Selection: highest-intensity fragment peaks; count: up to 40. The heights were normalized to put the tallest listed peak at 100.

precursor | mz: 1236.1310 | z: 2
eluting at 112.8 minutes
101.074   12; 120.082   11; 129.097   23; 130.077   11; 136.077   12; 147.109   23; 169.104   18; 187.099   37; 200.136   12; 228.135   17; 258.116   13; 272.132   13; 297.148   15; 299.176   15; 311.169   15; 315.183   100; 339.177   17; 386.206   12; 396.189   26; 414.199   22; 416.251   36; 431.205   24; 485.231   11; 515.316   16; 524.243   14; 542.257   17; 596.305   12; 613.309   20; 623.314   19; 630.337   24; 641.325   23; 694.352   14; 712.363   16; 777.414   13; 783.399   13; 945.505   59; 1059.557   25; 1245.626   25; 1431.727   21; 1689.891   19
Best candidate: GGLGEQVAASGISVWNPAFDVTPAK (confident, 99%)
Modifications: none | Elemental formula: C111H171N29O35 | Theoretical neutral mass: 2470.2492 Da | Precursor mass error: -0.7 ppm | Share of listed intensity explained: 49% | Species: Solanum tuberosum | Residues whose order the peaks leave open: G1-L3, G4-E5, S10-I12, S13-V14, P17-A18, F19-D20, T22-K25
What each peak is: 416.251 (y4) | 515.316 (y5) | 777.414 (y7) | 945.505 (y9) | 1059.557 (y10) | 1245.626 (y11) | 1431.727 (y13) | 228.135 (b3) | 414.199 (b5) | 542.257 (b6) | 641.325 (b7) | 712.363 (b8) | 783.399 (b9) | 396.189 (b5-H2O) | 524.243 (b6-H2O) | 623.314 (b7-H2O) | 694.352 (b8-H2O) | 200.136 (a3) | 386.206 (a5) | 120.082 (imm(F))

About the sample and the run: Taxon: Solanum tuberosum. Cleavage enzyme: trypsin. The mass spectrometer used for acquisition was Q Exactive.